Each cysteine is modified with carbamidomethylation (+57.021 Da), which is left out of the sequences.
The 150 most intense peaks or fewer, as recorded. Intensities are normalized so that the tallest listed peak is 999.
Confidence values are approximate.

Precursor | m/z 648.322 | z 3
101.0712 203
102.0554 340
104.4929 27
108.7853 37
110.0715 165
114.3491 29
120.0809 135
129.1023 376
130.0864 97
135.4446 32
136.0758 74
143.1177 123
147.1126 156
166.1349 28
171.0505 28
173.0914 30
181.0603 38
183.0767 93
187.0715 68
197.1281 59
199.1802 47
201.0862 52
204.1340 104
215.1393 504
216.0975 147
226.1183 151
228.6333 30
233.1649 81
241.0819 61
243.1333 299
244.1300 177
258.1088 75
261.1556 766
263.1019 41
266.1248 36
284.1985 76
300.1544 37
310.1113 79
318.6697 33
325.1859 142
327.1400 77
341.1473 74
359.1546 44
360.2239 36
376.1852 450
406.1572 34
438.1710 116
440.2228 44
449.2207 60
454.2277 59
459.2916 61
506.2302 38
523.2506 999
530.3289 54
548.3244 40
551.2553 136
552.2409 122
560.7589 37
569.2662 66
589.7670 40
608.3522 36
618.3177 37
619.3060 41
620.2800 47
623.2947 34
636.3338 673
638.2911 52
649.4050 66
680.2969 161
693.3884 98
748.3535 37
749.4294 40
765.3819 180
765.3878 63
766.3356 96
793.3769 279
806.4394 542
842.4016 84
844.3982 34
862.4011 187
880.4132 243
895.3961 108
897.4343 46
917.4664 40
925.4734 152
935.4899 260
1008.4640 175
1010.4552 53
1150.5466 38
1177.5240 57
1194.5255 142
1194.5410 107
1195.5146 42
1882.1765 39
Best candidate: LEGDHQLSQEGLIFDNK
Chance of being right: 99%
Bond coverage: 14 of 16 | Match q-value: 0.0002 | Taxon: Danio rerio | Measured neutral mass: 1941.944 Da
Annotated peaks: 101.0712 immonium Q; 102.0554 immonium E; 110.0715 immonium H; 120.0809 immonium F; 129.1023 y1-H2O+; 130.0864 y1-NH3+; 147.1126 y1+; 187.0715 internal EG; 215.1393 a2+; 216.0975 internal SQ; 243.1333 b2+; 244.1300 y2-NH3+; 258.1088 internal QE; 261.1556 y2+; 263.1019 internal FD; 266.1248 internal HQ; 284.1985 internal GLI; 300.1544 b3+; 310.1113 internal GDH; 318.6697 y5++; 359.1546 y3-NH3+; 376.1852 y3+; 438.1710 internal GDHQ; 506.2302 y4-NH3+; 523.2506 y4+; 552.2409 b5+; 569.2662 b10++; 618.3177 y5-H2O+; 619.3060 y5-NH3+; 636.3338 y5+; 680.2969 b6+; 765.3878 a7+; 793.3769 b7+; 806.4394 y7+; 842.4016 y15-NH3++; 862.4011 b8-H2O+; 880.4132 b8+; 917.4664 y8-H2O+; 935.4899 y8+; 1008.4640 b9+; 1177.5240 b11-NH3+; 1194.5410 b11+

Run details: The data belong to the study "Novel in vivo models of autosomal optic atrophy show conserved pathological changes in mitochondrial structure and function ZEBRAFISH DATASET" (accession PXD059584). The origin of the sample is Danio rerio. 25 larval heads lysed in LYSE buffer with beads and sonication; iST kit (PreOmics) digestion; C18 nano-LC (Ultimate 3000 RSLCnano) on Q Exactive, HCD; MaxQuant label-free quantification. Sample conditions: material: larval heads. Proteins were subjected to digestion with trypsin. Acquisition instrument: Q Exactive. Fragments with a clear isotope pattern were recalculated as singly charged ions.